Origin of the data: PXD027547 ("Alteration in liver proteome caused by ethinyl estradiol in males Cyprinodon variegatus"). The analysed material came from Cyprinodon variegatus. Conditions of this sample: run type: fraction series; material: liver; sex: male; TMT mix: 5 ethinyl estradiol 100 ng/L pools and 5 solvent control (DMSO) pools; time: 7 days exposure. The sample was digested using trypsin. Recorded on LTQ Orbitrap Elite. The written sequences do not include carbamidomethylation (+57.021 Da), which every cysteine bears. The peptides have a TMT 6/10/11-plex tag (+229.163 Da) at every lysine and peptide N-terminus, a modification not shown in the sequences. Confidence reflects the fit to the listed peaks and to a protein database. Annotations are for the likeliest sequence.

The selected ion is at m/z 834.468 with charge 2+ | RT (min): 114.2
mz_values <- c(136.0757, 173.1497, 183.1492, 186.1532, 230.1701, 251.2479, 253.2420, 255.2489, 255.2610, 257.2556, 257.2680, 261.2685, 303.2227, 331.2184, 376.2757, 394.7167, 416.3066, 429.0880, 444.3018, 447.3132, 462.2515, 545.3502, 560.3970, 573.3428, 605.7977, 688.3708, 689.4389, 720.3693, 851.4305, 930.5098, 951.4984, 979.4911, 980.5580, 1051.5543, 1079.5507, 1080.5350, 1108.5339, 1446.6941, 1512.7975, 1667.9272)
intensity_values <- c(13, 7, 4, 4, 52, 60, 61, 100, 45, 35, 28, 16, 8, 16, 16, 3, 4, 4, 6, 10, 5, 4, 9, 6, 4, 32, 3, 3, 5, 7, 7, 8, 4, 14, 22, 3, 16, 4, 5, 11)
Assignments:
376.2757,y(1) +K
447.3132,y(2) +A
560.3970,y(3) +L
689.4389,y(4) +E
980.5580,y(6) +YQ
331.2184,b(1) +T
444.3018,b(2) +L
573.3428,b(3) +E
688.3708,b(4) +D
851.4305,b(5) +Y
979.4911,b(6) +Q
1108.5339,b(7) +E
303.2227,a(1)
416.3066,a(2)
545.3502,a(3)
951.4984,a(6)
1080.5350,a(7)
1667.9272,parent
136.0757,imm. Y
230.1701,cleaved tag
Best hit: TLEDYQELAK (prob. 0.99)
Modifications: only the fixed ones | Elemental formula: C69[13C]8H124N14[15N]2O24 | Theoretical neutral mass: 1666.9183 Da | Share of listed intensity explained: 35% | Backbone bonds with an ion: 9 of 9 | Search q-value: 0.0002 | Protein: Hexose-6-phosphate dehydrogenase (glucose 1-dehydrogenase) (A0A3Q2CHZ9) | Location: 118-127 | Observed mass: 1666.921 Da | Order taken from the database: none